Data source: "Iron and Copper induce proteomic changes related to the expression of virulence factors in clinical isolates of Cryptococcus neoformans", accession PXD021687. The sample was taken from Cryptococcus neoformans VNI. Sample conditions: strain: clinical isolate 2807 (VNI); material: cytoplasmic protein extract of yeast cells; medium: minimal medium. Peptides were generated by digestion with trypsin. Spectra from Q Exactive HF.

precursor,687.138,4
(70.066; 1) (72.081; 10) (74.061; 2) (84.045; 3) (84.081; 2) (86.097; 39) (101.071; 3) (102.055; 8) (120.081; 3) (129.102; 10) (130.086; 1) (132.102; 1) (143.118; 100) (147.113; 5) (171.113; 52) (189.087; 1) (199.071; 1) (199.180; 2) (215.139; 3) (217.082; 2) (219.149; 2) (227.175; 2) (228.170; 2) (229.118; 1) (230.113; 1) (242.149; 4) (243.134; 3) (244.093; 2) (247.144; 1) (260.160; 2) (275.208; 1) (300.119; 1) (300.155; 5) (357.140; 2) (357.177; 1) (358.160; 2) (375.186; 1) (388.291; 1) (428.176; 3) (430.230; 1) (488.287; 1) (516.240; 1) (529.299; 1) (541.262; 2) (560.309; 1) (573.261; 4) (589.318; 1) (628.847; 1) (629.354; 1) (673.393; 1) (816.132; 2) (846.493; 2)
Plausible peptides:
  GLESTGAIVKPYVIQETLSEEILKK [90%]
Chemical formula: C124H209N29O40 | Calculated monoisotopic mass: 2744.5212 Da | Cleavages seen: 6 of 24 | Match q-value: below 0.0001 | From protein: NAD(P)H:quinone oxidoreductase, type IV (CNAG_03948, J9VH22) | Residues: 28-52 | Taxon: Cryptococcus neoformans | Order taken from the database: G1-L2, S4-L18, S19-I22
Peak identities:
Imm-P	70.07
Imm-V	72.08
y1(2+)	74.06
Imm-E-18	84.05
Imm-K-17	84.08
Imm-L/I	86.10
Imm-Q	101.07
Imm-E	102.06
y1-18	129.10
y1-17	130.09
a2	143.12
y1	147.11
b2	171.11
int(ST)	189.09
int(ES-18)	199.07
int(IL-28)	199.18
int(TL)	215.14
int(ES)	217.08
int(IL)	227.18
int(VK)	228.17
int(TGA)	230.11
int(IQ)	242.15
int(LE)	243.13
y2	275.21
b3	300.16
y3	388.29
int(VKPY)	488.29
y22(3+)	816.13
y7	846.49